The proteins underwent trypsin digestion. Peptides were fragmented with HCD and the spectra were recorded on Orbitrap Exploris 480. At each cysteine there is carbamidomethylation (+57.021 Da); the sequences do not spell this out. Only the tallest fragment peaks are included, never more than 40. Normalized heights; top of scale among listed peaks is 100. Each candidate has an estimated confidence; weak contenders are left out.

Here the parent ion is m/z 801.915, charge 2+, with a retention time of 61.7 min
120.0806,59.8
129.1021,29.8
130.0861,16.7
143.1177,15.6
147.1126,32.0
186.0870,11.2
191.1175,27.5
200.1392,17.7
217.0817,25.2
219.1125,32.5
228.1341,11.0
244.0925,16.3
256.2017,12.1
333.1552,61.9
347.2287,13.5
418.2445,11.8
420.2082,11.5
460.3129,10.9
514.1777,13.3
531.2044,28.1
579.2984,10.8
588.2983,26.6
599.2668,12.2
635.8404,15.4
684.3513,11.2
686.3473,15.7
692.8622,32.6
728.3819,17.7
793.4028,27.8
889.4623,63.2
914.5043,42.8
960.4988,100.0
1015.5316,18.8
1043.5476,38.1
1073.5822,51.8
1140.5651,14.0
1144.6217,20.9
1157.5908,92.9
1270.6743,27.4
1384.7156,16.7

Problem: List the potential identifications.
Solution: FANLNELGRPASGEK
Posterior probability: 0.99

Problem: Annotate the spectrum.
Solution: imm(F) 120.0806, y(1)-H2O 129.1021, y(1)-NH3 130.0861, y(1) 147.1126, int. AN 186.0870, a(2) 191.1175, int. NL-CO 200.1392, b(2) 219.1125, int. NL 228.1341, int. NE 244.0925, b(3) 333.1552, y(4) 420.2082, y(11)(2+) 579.2984, y(6) 588.2983, y(13)-NH3(2+) 684.3513, y(13)(2+) 692.8622, y(14)(2+) 728.3819, precursor-NH3(2+) 793.4028, y(9) 914.5043, b(9) 1015.5316, y(10) 1043.5476, y(11)-NH3 1140.5651, y(11) 1157.5908, y(13) 1384.7156

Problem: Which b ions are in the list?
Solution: b2, b3 and b9.

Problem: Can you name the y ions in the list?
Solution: y1, y4, y6, y9, y10, y11, y13 and y14.

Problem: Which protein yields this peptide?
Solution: Mitochondrial glutamate carrier 1 (SLC25A22, Q08DK4), residues 208 to 222.